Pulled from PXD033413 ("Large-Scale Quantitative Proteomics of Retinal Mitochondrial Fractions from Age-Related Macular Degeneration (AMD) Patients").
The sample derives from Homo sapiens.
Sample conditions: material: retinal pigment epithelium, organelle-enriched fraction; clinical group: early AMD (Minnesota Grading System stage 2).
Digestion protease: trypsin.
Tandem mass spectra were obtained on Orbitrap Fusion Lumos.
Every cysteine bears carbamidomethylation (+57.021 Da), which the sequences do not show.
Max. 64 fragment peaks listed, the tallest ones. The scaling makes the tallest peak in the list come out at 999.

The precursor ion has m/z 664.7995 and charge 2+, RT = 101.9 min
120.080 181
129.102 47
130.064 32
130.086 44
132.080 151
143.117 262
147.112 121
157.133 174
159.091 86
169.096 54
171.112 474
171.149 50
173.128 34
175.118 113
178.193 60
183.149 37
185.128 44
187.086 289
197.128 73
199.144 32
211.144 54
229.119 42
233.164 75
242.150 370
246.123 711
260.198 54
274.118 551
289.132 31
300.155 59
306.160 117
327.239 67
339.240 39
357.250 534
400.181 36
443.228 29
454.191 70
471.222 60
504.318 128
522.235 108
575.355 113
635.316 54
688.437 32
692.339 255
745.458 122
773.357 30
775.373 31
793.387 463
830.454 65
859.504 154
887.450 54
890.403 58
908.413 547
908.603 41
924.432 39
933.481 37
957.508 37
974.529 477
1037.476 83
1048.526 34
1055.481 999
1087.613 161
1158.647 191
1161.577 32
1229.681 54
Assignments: y1 = 175.118; y2 = 306.160; y4 = 522.235; y5 = 635.316; y6 = 692.339; y7 = 793.387; y8 = 908.413; y9 = 1055.481; b2 = 274.118; y2-17 = 289.132; y7-18 = 775.373; y8-18 = 890.403; y9-18 = 1037.476; a2 = 246.123; internal GL-28 = 143.117; internal GL = 171.112; imm. F = 120.080; imm. W = 159.091
Proposed peptide: SWFDTGLSEMR
Match probability: 99%
Chemical formula: C58H85N15O19S
Matched intensity: 53%
Cleavages seen: 8 of 10
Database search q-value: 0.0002
Protein match: Alpha-crystallin B chain (CRYAB, P02511)
Position in protein: 59-69
Species: Homo sapiens
Peptide ends: one end was not made by the enzyme